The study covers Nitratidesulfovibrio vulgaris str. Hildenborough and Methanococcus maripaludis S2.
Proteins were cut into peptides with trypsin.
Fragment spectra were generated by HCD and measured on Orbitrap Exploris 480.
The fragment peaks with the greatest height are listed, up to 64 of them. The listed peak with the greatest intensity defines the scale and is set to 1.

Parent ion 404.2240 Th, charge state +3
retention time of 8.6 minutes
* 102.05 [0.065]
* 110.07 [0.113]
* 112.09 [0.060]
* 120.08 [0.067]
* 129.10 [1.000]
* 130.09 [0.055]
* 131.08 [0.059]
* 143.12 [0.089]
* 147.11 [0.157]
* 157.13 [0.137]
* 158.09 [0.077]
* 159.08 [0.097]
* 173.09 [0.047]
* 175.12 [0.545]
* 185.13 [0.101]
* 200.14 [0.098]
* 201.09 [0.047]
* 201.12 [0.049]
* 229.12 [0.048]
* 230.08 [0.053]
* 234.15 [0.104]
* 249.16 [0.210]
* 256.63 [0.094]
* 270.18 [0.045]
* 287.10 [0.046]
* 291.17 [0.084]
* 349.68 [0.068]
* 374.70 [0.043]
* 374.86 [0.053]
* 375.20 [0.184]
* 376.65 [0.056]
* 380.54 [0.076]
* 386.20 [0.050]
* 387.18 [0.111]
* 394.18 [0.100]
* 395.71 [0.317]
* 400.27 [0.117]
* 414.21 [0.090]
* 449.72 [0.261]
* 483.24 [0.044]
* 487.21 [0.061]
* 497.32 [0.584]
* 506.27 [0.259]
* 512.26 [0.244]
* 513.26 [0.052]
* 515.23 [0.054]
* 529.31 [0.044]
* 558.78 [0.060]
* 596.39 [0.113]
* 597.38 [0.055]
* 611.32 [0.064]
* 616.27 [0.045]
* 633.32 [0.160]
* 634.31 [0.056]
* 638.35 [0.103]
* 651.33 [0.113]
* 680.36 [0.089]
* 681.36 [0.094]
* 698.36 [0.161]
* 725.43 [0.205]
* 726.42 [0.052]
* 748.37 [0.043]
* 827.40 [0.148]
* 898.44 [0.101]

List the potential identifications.
AKLAESVHAER
Reliability: 0.99

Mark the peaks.
y1+ (175.12), y3+ (375.20), y4+ (512.26), y4++ (256.63), y6+ (698.36), y6++ (349.68), y7+ (827.40), y7++ (414.21), y8+ (898.44), y8++ (449.72), y9++ (506.27), y10+++ (380.54), b2+ (200.14), y1-NH3+ (158.09), imm(E) (102.05), imm(H) (110.07), imm(R-NH3) (112.09)